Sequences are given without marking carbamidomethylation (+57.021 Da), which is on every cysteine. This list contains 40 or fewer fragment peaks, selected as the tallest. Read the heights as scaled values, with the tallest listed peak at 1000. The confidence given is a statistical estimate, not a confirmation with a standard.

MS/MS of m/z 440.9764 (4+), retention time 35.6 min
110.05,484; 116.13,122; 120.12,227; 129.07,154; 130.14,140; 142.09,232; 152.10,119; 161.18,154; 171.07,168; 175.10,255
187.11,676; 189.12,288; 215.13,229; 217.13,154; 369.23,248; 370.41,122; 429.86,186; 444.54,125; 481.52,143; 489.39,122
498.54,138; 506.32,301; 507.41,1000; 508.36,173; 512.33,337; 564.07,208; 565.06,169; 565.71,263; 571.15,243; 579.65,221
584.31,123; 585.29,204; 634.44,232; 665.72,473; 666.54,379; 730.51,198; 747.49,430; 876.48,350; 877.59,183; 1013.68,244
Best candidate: LTSEGFIHELQHGHR (very high, 99%)
Modified residues: none; Formula: C77H117N25O23; Theoretical neutral mass: 1759.8754 Da; Precursor error: +0.6 ppm; Share of listed intensity explained: 57%; Bond coverage: 10 of 14; Precursor neutral mass: 1759.876 Da; Stretches of unproven order: L1-T2, S3-E4, G5-F6, G13-H14
Peak assignments: 110.05 = immonium H; 120.12 = immonium F; 175.10 = y1; 187.11 = a2; 215.13 = b2; 369.23 = y3; 429.86 = y7-H2O^2; 444.54 = y11^3; 506.32 = y4; 507.41 = y8^2; 564.07 = y9^2; 634.44 = y5; 665.72 = y11^2; 747.49 = y6; 876.48 = y7; 877.59 = y7+i; 1013.68 = y8

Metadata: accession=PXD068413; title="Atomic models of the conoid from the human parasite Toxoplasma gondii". Species of origin: Toxoplasma gondii. Cryo-EM structures of the Toxoplasma gondii conoid complexes were determined and conoid proteins identified. Proteomics of isolated conoid preparations (gel-separated, pooled sections) supported protein identification; a single run is deposited. The peptides come from proteins digested with trypsin. These spectra were measured on Orbitrap Eclipse. The fragment scans are low resolution (about ±0.5 m/z).